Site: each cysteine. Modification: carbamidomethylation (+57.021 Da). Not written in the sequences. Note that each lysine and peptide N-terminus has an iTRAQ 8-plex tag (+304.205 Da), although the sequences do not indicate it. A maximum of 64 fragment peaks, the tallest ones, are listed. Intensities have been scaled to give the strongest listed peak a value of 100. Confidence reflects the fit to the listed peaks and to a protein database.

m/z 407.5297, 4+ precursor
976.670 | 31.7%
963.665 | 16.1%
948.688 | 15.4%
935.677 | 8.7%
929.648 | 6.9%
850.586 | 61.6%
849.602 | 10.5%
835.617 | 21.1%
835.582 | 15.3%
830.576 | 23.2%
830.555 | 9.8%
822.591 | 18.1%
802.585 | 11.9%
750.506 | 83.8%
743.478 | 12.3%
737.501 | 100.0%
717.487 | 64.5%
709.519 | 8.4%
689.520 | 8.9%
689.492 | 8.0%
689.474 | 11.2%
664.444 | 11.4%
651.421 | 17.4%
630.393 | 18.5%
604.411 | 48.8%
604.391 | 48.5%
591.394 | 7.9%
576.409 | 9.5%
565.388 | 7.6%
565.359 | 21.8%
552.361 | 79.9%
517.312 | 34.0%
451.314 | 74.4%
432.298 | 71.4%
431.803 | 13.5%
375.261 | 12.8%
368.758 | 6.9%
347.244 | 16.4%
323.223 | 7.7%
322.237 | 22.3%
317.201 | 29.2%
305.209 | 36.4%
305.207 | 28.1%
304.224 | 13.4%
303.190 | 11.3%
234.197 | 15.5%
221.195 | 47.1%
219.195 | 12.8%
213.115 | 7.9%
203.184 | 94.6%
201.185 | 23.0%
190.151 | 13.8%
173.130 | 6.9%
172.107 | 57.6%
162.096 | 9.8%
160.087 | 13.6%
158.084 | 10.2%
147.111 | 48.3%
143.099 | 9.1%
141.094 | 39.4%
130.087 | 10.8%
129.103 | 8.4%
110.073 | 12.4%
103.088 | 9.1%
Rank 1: KLLAAAK
Certainty: toss-up
Next best: KILAAAK, long shot
Precursor neutral mass: 1626.090 Da
Ions assigned (best match):
y1 451.314
b1 737.501
b2 850.586
b3 963.665
a1 709.519
a2 822.591
a3 935.677

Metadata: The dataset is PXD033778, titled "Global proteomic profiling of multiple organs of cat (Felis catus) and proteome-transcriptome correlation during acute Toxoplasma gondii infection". The sample under study is from Felis catus. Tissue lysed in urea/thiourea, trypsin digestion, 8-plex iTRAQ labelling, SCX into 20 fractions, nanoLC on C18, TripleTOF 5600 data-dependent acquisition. Recorded for this sample: time: 7 days post-infection. The proteins were cleaved with trypsin. The peptides were measured on TripleTOF 5600.